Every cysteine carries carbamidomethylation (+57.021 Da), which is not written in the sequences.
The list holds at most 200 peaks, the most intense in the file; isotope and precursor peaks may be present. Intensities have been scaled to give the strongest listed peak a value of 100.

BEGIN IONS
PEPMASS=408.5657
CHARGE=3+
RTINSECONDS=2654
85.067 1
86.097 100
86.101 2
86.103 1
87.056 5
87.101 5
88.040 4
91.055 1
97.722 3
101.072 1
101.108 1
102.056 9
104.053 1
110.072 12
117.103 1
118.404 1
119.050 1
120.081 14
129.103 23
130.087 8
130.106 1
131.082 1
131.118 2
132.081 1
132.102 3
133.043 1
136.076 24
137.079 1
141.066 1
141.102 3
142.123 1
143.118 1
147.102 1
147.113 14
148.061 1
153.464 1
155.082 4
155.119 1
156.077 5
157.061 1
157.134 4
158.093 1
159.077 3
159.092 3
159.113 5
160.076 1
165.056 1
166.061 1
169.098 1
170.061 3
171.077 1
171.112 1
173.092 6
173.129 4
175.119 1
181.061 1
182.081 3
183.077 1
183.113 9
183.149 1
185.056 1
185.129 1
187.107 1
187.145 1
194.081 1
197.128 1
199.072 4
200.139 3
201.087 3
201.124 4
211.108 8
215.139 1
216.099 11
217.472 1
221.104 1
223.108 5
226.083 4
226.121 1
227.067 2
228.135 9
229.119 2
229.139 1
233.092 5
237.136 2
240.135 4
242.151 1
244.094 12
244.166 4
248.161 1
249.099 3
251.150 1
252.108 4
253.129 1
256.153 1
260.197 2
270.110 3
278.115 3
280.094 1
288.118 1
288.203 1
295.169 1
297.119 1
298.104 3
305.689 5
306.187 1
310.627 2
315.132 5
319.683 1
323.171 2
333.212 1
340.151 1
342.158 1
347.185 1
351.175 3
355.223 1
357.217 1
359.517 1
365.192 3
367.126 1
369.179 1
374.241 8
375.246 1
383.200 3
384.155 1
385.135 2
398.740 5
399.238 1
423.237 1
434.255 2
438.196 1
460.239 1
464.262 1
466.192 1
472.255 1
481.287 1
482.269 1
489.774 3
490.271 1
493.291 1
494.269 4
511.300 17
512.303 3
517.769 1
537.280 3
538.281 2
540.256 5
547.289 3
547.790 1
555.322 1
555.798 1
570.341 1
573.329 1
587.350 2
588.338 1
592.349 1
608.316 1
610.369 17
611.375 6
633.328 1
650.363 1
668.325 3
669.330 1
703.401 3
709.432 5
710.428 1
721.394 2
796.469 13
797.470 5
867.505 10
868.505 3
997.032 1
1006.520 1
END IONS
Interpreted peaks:
147.113 → y1
260.197 → y2
374.241 → y3
511.300 → y4
256.153 → y4^2
610.369 → y5
305.689 → y5^2
709.432 → y6
355.223 → y6^2
796.469 → y7
398.740 → y7^2
867.505 → y8
434.255 → y8^2
555.798 → y10^2
228.135 → b2
129.103 → y1-H2O
130.087 → y1-NH3
357.217 → y3-NH3
493.291 → y4-H2O
494.269 → y4-NH3
489.774 → y9-H2O^2
547.289 → y10-NH3^2
211.108 → b2-NH3
340.151 → b3-NH3
200.139 → a2
131.082 → internal AS-CO
141.066 → internal AS-H2O
159.077 → internal AS
159.113 → internal SV-CO
169.098 → internal SV-H2O
173.092 → internal EA-CO
183.077 → internal EA-H2O
187.107 → internal SV
201.087 → internal EA
216.099 → internal NE-CO
226.083 → internal NE-H2O
237.136 → internal VH
244.094 → internal NE
252.108 → internal HN
270.110 → internal EAS-H2O
288.118 → internal EAS
297.119 → internal NEA-H2O
315.132 → internal NEA
365.192 → internal HNL
423.237 → internal SVVH
464.262 → internal VHNL
86.097 → L/I immonium
87.056 → N immonium
101.108 → K immonium
102.056 → E immonium
110.072 → H immonium
130.106 → y1-H2O isotope
229.139 → b2 isotope
375.246 → y3 isotope
399.238 → y7^2 isotope
490.271 → y9-H2O^2 isotope
512.303 → y4 isotope
547.790 → y10-NH3^2 isotope
611.375 → y5 isotope
797.470 → y7 isotope
868.505 → y8 isotope
Proposed peptide: LNEASVVHNLK
Match confidence: near certain
Molecular formula: C53H90N16O17
Theoretical neutral mass: 1222.6670 Da
Explained intensity: 62%
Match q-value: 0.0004
Precursor neutral mass: 1222.675 Da
Stretches of unproven order: none

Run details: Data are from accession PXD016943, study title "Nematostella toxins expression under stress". Species sampled: Nematostella vectensis. Sample details: material: whole polyps (3 females pooled); strain: North Carolina population; treatment: control (20 °C, normal conditions). Digestion of the proteins employed trypsin. These are HCD spectra acquired on Q Exactive.